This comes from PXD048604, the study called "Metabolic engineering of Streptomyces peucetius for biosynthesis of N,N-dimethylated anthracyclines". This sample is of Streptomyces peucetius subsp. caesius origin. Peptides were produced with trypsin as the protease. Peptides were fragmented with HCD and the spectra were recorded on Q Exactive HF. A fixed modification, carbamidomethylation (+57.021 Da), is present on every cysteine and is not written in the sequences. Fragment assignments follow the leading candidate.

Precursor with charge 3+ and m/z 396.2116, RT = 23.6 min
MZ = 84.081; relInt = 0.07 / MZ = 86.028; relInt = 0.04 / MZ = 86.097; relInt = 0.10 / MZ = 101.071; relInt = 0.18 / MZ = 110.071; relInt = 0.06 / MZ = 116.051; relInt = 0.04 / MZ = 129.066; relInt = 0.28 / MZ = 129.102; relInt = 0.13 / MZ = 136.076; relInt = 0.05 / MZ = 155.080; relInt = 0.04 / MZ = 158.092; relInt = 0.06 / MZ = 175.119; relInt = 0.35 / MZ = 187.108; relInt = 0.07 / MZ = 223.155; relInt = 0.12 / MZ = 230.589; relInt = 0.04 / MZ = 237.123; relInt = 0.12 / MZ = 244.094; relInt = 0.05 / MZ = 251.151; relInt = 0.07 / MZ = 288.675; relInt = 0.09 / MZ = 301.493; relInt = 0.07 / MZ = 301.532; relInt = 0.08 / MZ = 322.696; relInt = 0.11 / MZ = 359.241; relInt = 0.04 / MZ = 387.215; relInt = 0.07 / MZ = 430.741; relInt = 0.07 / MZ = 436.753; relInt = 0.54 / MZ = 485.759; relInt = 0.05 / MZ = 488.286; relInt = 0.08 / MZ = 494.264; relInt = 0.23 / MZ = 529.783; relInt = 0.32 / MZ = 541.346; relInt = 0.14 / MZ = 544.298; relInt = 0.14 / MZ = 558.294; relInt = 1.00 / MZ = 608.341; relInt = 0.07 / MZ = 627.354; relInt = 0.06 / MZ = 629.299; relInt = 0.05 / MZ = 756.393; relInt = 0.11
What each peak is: 86.097 immonium L/I | 101.071 a2 | 129.066 b2 | 158.092 y1-17 | 175.119 y1 | 244.094 internal GAD | 322.696 y5^2 | 359.241 y3 | 387.215 y6^2 | 436.753 y7^2 | 485.759 y8-17^2 | 488.286 y4 | 494.264 y8^2 | 529.783 y9^2 | 558.294 y10^2 | 627.354 y5-17 | 756.393 y6-17
Proposed peptides:
1) AGADVEREALR - 99%
Elemental formula: C48H83N17O18; Monoisotopic mass: 1185.6102 Da; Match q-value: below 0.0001; Observed mass: 1185.613 Da; Residues the ladder does not order: A9-L10